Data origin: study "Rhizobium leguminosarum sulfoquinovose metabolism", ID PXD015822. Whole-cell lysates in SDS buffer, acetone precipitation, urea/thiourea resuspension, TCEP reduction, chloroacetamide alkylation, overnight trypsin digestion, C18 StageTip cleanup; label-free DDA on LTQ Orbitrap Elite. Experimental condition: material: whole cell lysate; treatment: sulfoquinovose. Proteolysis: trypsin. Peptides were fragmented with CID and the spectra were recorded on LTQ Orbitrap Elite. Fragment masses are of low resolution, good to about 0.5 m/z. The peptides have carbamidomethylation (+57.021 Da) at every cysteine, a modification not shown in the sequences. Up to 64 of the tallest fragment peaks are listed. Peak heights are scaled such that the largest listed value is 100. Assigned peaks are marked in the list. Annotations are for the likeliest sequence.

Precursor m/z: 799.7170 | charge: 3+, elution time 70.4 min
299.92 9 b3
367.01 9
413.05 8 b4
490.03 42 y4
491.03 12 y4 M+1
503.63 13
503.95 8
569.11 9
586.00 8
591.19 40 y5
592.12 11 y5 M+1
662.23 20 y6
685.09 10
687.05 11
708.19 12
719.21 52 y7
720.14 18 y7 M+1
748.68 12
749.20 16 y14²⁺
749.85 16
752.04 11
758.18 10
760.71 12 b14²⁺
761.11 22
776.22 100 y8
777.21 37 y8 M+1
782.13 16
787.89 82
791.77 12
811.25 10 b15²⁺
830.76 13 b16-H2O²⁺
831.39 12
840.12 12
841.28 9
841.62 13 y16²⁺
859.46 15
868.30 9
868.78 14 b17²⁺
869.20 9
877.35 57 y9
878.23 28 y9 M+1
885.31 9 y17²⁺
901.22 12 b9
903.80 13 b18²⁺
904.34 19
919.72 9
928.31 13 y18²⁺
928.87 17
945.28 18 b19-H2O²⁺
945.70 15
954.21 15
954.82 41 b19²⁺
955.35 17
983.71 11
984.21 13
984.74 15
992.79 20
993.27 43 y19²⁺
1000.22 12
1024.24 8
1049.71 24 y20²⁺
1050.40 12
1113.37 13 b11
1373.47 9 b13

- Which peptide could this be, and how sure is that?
  EGLIESSGKPDEMFTGGATPAFR (prob. 0.99)

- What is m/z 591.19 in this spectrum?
  m/z 591.19 is assigned as y5, that is, the last 5 residues (TPAFR), charge 1+.

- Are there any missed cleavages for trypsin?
  No, none.